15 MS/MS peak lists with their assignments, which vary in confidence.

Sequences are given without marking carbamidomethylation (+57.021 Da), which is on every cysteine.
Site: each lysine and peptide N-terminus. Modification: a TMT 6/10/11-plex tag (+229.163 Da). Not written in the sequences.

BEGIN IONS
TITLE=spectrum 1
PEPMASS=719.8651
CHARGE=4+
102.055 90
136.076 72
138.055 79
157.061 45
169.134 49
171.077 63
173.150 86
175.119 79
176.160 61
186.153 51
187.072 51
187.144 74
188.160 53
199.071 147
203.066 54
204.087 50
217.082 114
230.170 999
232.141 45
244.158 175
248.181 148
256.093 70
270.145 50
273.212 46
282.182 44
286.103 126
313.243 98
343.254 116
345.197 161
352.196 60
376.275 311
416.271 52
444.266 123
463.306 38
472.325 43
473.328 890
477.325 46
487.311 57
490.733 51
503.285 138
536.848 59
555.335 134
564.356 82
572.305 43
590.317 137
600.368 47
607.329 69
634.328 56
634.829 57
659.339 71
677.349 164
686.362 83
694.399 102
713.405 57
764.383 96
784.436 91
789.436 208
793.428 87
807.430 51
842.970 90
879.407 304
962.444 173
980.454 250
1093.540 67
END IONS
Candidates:
  LCSSSDTLVS[Phospho]EGEENQKPK as its M+1 isotope | 99%
Intensity explained: 61% | Bonds covered: 13 of 18
Annotation: {"whole tag": 230.17, "y2": 473.33, "y1": 376.28, "b6": 879.41, "b7": 980.45, "b7-H2O": 962.44, "b4": 677.35, "internal DT-H2O": 199.07, "b2": 503.29, "b3": 590.32, "y7+++": 444.27, "b1": 343.25, "internal DT": 217.08, "y8++": 694.40, "b5": 764.38, "y11-H3PO4++": 842.97, "imm. E": 102.06, "y10-H3PO4++": 793.43, "b4-H2O": 659.34, "b8": 1093.54, "y5++": 536.85, "internal SD": 203.07, "internal EG": 187.07, "internal NQK": 600.37, "b3-H2O": 572.31}

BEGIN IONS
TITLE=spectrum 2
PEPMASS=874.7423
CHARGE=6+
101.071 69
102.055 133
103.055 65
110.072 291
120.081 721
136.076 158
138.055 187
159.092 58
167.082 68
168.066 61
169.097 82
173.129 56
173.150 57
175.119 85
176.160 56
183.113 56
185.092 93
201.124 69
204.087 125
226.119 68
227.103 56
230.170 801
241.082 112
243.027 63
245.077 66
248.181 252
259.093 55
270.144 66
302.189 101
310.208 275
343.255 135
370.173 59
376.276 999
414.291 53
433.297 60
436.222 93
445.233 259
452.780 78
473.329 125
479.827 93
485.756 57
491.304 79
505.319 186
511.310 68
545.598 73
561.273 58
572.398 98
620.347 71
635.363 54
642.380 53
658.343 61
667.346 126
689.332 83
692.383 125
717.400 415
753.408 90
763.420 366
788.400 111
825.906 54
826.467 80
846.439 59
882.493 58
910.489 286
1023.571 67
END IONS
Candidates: unidentified

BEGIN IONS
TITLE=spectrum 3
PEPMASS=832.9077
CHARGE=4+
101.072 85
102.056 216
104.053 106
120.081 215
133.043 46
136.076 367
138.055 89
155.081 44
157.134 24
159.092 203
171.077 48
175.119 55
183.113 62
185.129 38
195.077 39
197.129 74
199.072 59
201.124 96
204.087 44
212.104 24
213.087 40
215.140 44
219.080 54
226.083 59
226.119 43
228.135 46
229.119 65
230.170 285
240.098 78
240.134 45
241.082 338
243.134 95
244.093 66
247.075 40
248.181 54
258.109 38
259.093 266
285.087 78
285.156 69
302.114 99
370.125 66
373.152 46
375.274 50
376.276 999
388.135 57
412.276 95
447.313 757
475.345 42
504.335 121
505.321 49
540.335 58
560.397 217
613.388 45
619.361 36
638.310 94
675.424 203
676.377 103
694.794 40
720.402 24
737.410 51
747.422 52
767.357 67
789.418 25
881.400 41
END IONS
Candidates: not identified

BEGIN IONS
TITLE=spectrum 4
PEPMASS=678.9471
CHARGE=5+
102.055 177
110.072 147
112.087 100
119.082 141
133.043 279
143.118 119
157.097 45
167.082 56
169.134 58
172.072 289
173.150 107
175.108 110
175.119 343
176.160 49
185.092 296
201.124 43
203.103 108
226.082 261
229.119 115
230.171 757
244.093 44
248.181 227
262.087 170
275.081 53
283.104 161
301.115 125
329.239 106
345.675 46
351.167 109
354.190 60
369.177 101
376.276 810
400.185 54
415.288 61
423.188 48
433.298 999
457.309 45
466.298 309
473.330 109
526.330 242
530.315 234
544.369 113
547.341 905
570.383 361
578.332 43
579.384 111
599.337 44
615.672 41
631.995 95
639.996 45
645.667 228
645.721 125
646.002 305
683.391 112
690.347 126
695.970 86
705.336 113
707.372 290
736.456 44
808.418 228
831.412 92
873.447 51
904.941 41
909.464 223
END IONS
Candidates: none found

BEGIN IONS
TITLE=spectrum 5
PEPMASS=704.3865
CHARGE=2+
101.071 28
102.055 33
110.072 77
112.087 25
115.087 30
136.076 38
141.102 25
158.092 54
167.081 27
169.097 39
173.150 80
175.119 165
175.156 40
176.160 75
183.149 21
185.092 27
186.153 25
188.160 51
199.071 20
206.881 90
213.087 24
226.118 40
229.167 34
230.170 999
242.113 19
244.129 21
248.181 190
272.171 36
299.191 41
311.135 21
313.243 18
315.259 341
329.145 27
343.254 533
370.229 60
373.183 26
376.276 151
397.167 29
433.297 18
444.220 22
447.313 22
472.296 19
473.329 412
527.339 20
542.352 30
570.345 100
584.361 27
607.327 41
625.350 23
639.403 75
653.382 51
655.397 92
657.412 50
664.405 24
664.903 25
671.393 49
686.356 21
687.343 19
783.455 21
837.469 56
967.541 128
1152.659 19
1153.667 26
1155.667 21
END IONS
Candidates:
  LPSGSPS[Phospho]PK | 60%
  LPSGS[Phospho]PSPK | 35%
Annotation (first sequence): {"whole tag": 230.17, "b1": 343.25, "y2": 473.33, "a1": 315.26, "y1": 376.28, "y8-H3PO4": 967.54, "p-H3PO4++": 655.40, "y4-H3PO4": 639.40, "b7-H3PO4": 837.47, "b5-H2O": 653.38, "b5": 671.39, "y3-H3PO4": 542.35, "b4": 584.36, "internal PSGS": 329.15, "y6-H3PO4": 783.46, "b3": 527.34, "internal PSG": 242.11}

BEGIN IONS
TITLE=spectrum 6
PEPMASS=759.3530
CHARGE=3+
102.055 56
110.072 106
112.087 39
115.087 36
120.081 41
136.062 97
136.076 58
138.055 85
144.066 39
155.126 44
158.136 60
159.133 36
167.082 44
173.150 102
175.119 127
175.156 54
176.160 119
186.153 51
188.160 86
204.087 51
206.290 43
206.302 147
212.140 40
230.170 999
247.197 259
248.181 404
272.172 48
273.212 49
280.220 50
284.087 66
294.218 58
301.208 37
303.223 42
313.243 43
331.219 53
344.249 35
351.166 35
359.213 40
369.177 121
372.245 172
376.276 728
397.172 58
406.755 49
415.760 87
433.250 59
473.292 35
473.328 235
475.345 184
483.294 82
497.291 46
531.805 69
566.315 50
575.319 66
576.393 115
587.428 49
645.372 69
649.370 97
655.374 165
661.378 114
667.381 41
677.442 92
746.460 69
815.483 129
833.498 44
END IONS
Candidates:
  KSS[Phospho]SYSS[Phospho]SS[Phospho]TTVK | 25%
  KSS[Phospho]SYS[Phospho]SSS[Phospho]TTVK | 20%
  KSS[Phospho]SYSS[Phospho]S[Phospho]STTVK | 5%
  KS[Phospho]SSYSS[Phospho]SS[Phospho]TTVK | 5%
Annotation (first sequence): {"whole tag": 230.17, "y1": 376.28, "y2": 475.35, "b3-H3PO4++": 372.25, "y3": 576.39, "y4": 677.44, "b4-H3PO4++": 415.76, "y5-H3PO4": 746.46, "b1++": 294.22, "imm. Y": 136.08, "b1": 587.43, "b5-H3PO4++": 497.29, "y6-H3PO4": 833.50}

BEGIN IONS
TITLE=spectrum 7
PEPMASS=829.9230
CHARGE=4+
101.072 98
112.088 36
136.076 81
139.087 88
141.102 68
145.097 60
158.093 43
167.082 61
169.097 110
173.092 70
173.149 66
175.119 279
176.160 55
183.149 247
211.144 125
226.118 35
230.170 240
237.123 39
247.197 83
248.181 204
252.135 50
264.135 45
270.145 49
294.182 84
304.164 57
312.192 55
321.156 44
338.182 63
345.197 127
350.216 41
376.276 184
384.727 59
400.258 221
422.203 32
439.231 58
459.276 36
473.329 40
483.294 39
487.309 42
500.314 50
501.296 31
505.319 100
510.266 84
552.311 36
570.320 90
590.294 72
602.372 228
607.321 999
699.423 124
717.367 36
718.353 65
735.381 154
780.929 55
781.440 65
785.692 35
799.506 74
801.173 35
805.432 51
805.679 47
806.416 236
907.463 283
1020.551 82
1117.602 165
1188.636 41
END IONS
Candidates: no peptide assigned

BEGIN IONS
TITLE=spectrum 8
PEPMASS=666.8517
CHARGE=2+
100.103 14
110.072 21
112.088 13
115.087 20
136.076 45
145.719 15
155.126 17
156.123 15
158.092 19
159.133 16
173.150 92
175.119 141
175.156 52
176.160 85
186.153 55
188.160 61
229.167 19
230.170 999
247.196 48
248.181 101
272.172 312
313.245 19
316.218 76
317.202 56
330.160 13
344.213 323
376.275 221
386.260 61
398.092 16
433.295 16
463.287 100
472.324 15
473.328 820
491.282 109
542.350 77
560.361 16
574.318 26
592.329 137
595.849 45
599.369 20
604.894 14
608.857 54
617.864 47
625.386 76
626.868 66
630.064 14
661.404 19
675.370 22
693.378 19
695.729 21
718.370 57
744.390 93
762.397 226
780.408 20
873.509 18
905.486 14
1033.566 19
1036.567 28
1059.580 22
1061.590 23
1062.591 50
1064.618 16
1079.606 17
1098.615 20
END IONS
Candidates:
  NFTTS[Phospho]PK | 90%
Intensity explained: 60% | Bonds covered: 6 of 6
Annotation: {"whole tag": 230.17, "y2": 473.33, "b1": 344.21, "b5-H3PO4": 762.40, "y1": 376.28, "b3": 592.33, "b2": 491.28, "a2": 463.29, "y3-H3PO4": 542.35, "a1": 316.22, "p-H3PO4++": 617.86, "b3-H2O": 574.32, "b4-H2O": 675.37, "b4": 693.38}

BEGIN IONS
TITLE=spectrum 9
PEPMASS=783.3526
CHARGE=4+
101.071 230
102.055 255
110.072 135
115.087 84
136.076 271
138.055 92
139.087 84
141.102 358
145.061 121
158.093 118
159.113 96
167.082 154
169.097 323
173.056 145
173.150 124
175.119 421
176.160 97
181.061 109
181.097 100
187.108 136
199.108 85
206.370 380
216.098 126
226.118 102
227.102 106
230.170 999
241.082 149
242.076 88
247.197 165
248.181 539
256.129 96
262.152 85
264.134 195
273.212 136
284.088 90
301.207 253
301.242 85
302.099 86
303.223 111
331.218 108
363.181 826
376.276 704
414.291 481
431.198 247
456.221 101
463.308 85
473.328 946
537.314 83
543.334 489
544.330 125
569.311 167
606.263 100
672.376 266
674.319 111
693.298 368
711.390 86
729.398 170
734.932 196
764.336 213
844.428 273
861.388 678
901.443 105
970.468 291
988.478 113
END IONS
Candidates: no peptide assigned

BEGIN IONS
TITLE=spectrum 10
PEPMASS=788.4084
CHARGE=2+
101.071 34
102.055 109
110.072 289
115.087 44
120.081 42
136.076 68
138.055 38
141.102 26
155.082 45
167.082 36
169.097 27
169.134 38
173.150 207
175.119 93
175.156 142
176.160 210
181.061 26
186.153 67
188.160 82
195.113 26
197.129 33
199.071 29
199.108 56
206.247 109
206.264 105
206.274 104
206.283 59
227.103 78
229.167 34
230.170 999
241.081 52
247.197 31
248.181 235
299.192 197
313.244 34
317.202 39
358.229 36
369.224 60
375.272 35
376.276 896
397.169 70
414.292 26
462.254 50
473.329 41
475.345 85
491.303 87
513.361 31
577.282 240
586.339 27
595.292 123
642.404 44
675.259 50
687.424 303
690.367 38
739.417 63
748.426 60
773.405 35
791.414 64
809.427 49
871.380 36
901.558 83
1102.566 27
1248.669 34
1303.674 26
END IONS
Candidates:
  S[Phospho]YDLTPVDK | 99%
Intensity explained: 47% | Bonds covered: 5 of 8
Annotation: {"whole tag": 230.17, "y1": 376.28, "y4": 687.42, "b3-H3PO4": 577.28, "y2": 491.30, "y6": 901.56, "b1": 397.17, "imm. Y": 136.08, "b5-H3PO4": 791.41, "p-H3PO4++": 739.42, "b2-H3PO4": 462.25, "b3": 675.26, "b4-H3PO4": 690.37, "b5-H2O": 871.38, "b8-H3PO4": 1102.57}

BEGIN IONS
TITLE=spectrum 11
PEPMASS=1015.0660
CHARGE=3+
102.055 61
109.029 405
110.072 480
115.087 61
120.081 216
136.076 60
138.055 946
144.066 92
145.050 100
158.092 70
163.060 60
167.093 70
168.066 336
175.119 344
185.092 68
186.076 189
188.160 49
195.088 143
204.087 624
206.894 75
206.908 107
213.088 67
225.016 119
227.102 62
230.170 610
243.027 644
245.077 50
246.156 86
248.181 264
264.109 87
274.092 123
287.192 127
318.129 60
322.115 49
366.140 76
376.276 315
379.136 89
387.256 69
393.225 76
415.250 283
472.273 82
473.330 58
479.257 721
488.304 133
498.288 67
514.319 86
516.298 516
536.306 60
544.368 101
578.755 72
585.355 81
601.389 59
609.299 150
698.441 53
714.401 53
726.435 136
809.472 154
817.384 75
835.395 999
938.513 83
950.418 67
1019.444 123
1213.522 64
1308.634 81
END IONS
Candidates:
  GQTPLT[Phospho]EGS[Phospho]EDLDGHS[Phospho]DPEESFAR | 98%
Intensity explained: 42% | Bonds covered: 10 of 23
Annotation: {"y7": 835.40, "whole tag": 230.17, "b3": 516.30, "imm. H": 110.07, "y1": 175.12, "b2": 415.25, "imm. F": 120.08, "b6-H3PO4": 809.47, "y5": 609.30, "b5": 726.44, "a3": 488.30, "b1": 287.19, "y2": 246.16, "b7-H3PO4": 938.51, "y3": 393.23, "y7-H2O": 817.38, "y10-H3PO4++": 578.76, "y1-NH3": 158.09, "a2": 387.26, "y8": 950.42, "b3-H2O": 498.29, "y11-H3PO4": 1213.52, "imm. E": 102.06, "a5": 698.44}

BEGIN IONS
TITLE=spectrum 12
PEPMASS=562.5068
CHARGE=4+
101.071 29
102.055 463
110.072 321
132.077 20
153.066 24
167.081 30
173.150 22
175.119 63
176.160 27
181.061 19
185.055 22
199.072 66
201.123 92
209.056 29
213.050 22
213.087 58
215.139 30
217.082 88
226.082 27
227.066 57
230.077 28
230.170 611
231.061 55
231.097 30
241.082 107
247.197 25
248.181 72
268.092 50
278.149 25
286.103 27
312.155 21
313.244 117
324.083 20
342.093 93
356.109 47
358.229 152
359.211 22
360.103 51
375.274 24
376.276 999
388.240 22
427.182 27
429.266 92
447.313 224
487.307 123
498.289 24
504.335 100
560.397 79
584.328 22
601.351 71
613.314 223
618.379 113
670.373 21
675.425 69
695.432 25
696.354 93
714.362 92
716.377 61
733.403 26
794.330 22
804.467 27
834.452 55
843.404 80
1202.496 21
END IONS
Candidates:
  QAS[Phospho]DTEEDDITDNQK | 95%
Intensity explained: 60% | Bonds covered: 7 of 14
Annotation: {"y1": 376.28, "whole tag": 230.17, "imm. E": 102.06, "b4-H3PO4": 613.31, "b1": 358.23, "y2-NH3": 487.31, "y3": 618.38, "y2": 504.34, "internal EDD-H2O": 342.09, "b2": 429.27, "b5-H3PO4": 714.36, "b6-H3PO4": 843.40, "y3-NH3": 601.35, "y4-NH3": 716.38, "y5": 834.45, "internal EDD": 360.10, "imm. Q": 101.07, "y4": 733.40, "b3-H3PO4": 498.29, "b5-H2O": 794.33, "b9-H3PO4": 1202.50}

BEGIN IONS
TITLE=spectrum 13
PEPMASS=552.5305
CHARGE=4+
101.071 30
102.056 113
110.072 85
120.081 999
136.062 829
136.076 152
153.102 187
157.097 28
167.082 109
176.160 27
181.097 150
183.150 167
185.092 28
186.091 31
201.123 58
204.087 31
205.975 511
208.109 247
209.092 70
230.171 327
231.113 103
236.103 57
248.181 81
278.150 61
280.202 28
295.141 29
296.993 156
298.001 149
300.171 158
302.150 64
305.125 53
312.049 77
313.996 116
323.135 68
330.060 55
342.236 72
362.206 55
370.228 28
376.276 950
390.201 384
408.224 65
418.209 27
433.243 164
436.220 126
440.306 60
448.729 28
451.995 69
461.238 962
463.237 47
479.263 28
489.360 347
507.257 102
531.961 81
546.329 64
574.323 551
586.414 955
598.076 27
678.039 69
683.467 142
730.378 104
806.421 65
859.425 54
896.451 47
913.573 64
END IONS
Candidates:
  CALSS[Phospho]PSLAFT[Phospho]PPIK | 40%
  CALSS[Phospho]PS[Phospho]LAFTPPIK | 40%
  CALS[Phospho]SPSLAFT[Phospho]PPIK | 5%
  CALS[Phospho]SPS[Phospho]LAFTPPIK | 5%
Annotation (first sequence): {"imm. F": 120.08, "b2": 461.24, "y3": 586.41, "y1": 376.28, "b3": 574.32, "b1": 390.20, "y2": 489.36, "whole tag": 230.17, "a2": 433.24, "y4": 683.47, "internal PS-H2O": 167.08, "b5-H3PO4": 730.38, "y4++": 342.24, "y6-H3PO4": 913.57, "a3": 546.33, "internal LS": 201.12, "a1": 362.21, "internal PS": 185.09, "internal PS-CO": 157.10}

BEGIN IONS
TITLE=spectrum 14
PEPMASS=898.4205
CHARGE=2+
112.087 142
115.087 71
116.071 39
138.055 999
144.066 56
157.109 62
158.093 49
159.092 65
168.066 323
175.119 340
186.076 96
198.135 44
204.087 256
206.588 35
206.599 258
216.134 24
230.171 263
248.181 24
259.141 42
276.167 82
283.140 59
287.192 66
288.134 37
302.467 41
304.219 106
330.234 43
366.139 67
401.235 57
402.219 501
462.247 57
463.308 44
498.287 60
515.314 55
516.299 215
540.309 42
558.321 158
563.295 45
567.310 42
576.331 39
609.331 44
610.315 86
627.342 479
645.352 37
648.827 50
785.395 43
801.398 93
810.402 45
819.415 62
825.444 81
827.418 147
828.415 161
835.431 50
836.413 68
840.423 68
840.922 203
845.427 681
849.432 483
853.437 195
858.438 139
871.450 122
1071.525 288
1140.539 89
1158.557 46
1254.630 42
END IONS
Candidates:
  GDRS[Phospho]PEPGQTWTR | 99%
Intensity explained: 50% | Bonds covered: 9 of 12
Annotation: {"y7": 845.43, "b2": 402.22, "p-H3PO4++": 849.43, "b4-H3PO4": 627.34, "y1": 175.12, "y9": 1071.53, "whole tag": 230.17, "b6-H3PO4": 853.44, "b3": 558.32, "y7-H2O": 827.42, "imm. R-NH3": 112.09, "y10-H3PO4": 1140.54, "y2": 276.17, "b1": 287.19, "imm. W": 159.09, "y1-H2O": 157.11, "internal PGQ": 283.14, "y3": 462.25, "y11-H3PO4++": 648.83, "y1-NH3": 158.09, "y4": 563.30, "b3-H2O": 540.31, "y2-NH3": 259.14, "internal TW": 288.13}

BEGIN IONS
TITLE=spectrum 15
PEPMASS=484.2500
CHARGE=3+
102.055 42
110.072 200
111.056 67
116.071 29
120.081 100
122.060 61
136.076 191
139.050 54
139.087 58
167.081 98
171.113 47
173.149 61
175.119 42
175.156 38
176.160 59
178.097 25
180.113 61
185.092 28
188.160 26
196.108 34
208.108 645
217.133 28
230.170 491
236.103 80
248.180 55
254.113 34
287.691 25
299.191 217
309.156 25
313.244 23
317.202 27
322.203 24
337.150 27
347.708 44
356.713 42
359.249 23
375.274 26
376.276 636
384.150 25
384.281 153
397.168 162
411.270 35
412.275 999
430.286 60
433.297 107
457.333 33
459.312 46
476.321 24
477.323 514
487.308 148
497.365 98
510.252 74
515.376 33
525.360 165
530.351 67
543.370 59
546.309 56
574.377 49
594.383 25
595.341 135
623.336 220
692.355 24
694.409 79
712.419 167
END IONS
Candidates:
  S[Phospho]LLSS[Phospho]PTK | 85%
  S[Phospho]LLS[Phospho]SPTK | 10%
Intensity explained: 49% | Bonds covered: 6 of 7
Annotation (first sequence): {"b2-H3PO4": 412.28, "y1": 376.28, "y2": 477.32, "whole tag": 230.17, "b3": 623.34, "b3-H3PO4": 525.36, "b1": 397.17, "a3": 595.34, "b2": 510.25, "y3": 574.38, "y2-H2O": 459.31, "y3++": 287.69, "b4-H2O": 692.36, "y4-H3PO4++": 322.20, "y1-NH3": 359.25}

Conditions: This one is from Homo sapiens. Analysis was carried out on Q Exactive.